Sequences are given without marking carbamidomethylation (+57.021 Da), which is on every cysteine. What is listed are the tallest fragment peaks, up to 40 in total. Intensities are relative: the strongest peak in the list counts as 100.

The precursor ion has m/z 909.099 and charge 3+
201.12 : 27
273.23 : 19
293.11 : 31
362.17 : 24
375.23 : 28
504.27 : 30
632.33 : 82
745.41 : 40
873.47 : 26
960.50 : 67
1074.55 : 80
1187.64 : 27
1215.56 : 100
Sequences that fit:
- QAEYENLM(ox)GQKDDLNSQLQESLR [good, 90%]
Modified residues: oxidation on M8 | Molecular formula: C112H181N33O44S | Matched intensity: 75% | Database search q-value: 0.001
Fragment ions: 201.12 [SL internal]; 293.11 [EY internal]; 375.23 [y3]; 504.27 [y4]; 632.33 [y5]; 745.41 [y6]; 873.47 [y7]; 960.50 [y8]; 1074.55 [y9]; 1187.64 [y10]

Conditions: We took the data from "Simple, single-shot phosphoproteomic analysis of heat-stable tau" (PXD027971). The study's record names Macaca mulatta and Rattus norvegicus. Heat-stable (boiled, high salt, beta-mercaptoethanol) brain lysate; DTT or TCEP reduction, iodoacetamide alkylation, trypsin digestion, C18 desalting; total or TiO2-enriched phosphopeptides; nanoAcquity C18 140 min gradient, Q Exactive Plus, top-20 DDA HCD. Cleaved with trypsin.